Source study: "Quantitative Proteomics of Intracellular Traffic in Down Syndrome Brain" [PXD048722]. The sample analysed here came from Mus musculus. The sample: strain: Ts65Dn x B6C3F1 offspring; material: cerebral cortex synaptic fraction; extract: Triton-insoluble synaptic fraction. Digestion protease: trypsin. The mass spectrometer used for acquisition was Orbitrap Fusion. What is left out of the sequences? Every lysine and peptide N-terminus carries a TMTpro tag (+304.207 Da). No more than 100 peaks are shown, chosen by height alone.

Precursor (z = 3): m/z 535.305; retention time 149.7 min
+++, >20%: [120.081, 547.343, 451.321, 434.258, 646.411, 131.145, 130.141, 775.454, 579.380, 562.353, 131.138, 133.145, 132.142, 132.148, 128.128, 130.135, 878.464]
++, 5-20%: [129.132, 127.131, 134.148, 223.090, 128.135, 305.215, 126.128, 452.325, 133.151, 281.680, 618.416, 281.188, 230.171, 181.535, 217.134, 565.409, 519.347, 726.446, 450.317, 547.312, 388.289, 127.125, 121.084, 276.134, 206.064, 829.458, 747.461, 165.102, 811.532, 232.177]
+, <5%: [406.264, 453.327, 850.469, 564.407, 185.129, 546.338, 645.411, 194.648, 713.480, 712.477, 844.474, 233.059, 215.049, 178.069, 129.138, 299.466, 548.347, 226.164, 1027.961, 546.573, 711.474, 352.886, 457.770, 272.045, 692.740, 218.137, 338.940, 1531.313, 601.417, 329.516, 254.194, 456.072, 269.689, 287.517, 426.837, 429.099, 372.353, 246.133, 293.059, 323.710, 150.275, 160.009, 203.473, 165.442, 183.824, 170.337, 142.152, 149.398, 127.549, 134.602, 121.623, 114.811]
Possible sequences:
  ELVECFQK, probability 0.99
Modifications: only the fixed ones
Calculated monoisotopic mass: 1602.8937 Da
Bond coverage: 7 of 7
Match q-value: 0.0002
Protein match: Delta(3,5)-Delta(2,4)-dienoyl-CoA isomerase, mitochondrial (Ech1, O35459)
Protein positions: 87-94
Assignments: 120.081 -> F immonium, 121.084 -> F immonium M+1, 126.128 -> reporter ion, 127.125 -> reporter ion, 127.131 -> reporter ion, 128.128 -> reporter ion, 128.135 -> reporter ion, 129.132 -> reporter ion, 129.138 -> reporter ion, 130.135 -> reporter ion, 130.141 -> reporter ion, 131.138 -> reporter ion, 131.145 -> reporter ion, 132.142 -> reporter ion, 132.148 -> reporter ion, 133.145 -> reporter ion, 133.151 -> reporter ion, 134.148 -> reporter ion, 215.049 -> EC-18 internal, 226.164 -> y1^2, 233.059 -> EC internal, 276.134 -> FQ internal, 281.680 -> y2-17^2, 305.215 -> cleaved tag, 406.264 -> a1, 434.258 -> b1, 451.321 -> y1, 452.325 -> y1 M+1, 453.327 -> y1 M+2, 519.347 -> a2, 547.343 -> b2, 548.347 -> b2 M+1, 562.353 -> y2-17, 579.380 -> y2, 618.416 -> a3, 646.411 -> b3, 726.446 -> y3, 747.461 -> a4, 775.454 -> b4, 829.458 -> y4, 850.469 -> a5, 878.464 -> b5